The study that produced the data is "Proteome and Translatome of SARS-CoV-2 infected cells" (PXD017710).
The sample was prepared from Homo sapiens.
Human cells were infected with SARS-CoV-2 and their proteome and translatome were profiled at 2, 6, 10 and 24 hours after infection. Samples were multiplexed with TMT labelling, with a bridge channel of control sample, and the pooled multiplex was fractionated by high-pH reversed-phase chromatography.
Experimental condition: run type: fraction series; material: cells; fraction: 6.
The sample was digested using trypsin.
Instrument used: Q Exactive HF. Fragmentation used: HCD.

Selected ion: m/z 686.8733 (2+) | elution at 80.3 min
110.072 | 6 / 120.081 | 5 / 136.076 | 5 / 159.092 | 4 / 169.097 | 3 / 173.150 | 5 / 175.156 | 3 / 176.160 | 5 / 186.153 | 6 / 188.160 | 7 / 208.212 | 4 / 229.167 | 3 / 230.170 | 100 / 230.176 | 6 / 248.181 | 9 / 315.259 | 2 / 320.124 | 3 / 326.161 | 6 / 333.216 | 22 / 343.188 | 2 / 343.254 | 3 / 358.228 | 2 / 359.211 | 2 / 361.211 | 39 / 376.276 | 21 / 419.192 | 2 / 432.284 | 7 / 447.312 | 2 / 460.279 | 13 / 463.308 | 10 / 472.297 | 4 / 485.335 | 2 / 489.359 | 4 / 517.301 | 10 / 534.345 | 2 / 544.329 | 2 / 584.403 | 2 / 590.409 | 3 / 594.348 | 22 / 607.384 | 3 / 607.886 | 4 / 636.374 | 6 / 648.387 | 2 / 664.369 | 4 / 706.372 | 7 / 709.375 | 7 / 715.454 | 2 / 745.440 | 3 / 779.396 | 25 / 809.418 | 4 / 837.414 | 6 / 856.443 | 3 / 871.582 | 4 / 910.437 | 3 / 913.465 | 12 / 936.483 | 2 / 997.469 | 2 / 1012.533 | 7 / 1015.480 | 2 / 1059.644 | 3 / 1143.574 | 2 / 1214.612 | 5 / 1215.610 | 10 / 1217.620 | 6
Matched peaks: y1 = 376.276, y2 = 463.308, y3 = 594.348, y4 = 709.375, y5 = 856.443, y6 = 913.465, y7 = 1012.533, b1 = 361.211, b2 = 460.279, b3 = 517.301, b4 = 664.369, b5 = 779.396, b6 = 910.437, b7 = 997.469, a1 = 333.216, a2 = 432.284, a4 = 636.374, int. GFD = 320.124, int. VGFD = 419.192, immonium F = 120.081, whole tag = 230.170
Candidate: [TMT6plex]-MVGFDMSK[TMT6plex]
Conf.: 99%
Molecular formula: C55[13C]8H103N11[15N]2O16S2; Calculated monoisotopic mass: 1371.7296 Da; Mass error: +1.8 ppm; Intensity explained: 66%; Backbone bonds with an ion: 7 of 7; Protein: Sterol carrier protein 2 (SCP2, P22307); Protein's organism: Homo sapiens; Order not fixed by the main ion series: none